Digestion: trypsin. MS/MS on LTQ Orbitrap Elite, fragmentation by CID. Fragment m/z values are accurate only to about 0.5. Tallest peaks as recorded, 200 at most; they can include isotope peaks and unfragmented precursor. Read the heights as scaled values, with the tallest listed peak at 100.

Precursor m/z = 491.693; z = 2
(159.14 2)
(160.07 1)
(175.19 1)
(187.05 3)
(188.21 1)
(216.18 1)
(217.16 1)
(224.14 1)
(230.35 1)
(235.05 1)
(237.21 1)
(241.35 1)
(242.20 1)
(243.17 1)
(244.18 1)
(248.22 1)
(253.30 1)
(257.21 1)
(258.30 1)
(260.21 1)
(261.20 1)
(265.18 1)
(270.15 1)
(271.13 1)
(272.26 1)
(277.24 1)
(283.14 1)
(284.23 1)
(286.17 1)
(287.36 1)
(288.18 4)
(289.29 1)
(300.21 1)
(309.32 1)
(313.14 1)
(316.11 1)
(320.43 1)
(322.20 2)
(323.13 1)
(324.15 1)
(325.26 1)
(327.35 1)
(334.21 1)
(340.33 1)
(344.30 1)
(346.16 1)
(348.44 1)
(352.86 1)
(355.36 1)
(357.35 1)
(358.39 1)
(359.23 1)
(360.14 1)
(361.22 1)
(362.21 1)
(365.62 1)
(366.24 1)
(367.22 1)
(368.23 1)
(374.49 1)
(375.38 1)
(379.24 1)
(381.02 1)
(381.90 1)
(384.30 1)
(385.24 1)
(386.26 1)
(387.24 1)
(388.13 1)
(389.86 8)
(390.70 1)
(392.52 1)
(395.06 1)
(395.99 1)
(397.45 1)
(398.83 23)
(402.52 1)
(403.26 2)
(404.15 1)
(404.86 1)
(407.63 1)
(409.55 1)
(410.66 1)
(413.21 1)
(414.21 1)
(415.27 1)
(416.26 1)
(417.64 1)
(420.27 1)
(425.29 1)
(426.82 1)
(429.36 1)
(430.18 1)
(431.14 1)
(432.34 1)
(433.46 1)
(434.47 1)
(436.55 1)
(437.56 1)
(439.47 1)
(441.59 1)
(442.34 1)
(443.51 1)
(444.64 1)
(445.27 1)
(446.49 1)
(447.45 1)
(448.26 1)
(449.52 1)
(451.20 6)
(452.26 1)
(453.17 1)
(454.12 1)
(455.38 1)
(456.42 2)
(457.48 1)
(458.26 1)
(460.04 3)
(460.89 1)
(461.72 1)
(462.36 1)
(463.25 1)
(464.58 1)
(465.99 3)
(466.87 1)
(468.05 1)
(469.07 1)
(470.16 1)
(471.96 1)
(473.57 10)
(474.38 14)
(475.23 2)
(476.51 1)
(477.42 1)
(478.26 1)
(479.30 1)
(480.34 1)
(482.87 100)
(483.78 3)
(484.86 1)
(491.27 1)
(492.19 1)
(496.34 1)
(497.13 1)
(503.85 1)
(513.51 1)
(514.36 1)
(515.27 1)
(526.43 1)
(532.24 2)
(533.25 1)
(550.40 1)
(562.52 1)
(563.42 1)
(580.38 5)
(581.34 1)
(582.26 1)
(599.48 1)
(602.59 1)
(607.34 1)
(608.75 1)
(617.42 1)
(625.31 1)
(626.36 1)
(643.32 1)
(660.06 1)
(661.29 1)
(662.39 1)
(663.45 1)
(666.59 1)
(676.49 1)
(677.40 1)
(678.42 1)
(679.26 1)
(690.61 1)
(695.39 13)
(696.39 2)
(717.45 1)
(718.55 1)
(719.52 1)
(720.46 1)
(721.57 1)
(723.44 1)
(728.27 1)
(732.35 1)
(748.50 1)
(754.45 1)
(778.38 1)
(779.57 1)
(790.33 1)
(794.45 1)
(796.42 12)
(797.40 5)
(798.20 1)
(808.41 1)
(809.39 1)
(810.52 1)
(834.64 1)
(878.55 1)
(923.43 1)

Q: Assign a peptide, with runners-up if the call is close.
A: DATDEEM(+15.99)R
Confidence: 99%

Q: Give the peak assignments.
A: 451.20 y3, 580.38 y4, 695.39 y5, 796.42 y6, 398.83 y6(2+), 187.05 b2, 288.18 b3, 389.86 y6-H2O(2+), 482.87 precursor-H2O(2+), 452.26 y3 13C, 581.34 y4 13C, 696.39 y5 13C, 797.40 y6 13C

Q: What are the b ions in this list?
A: b2 and b3.

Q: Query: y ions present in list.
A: y3, y4, y5 and y6.

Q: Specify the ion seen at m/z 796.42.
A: The identity of the m/z 796.42 peak is y6: the last 6 residues (TDEEMR), charge 1+.

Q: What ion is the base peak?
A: m/z 482.87 corresponds to precursor-H2O(2+), i.e. the whole peptide after loss of water.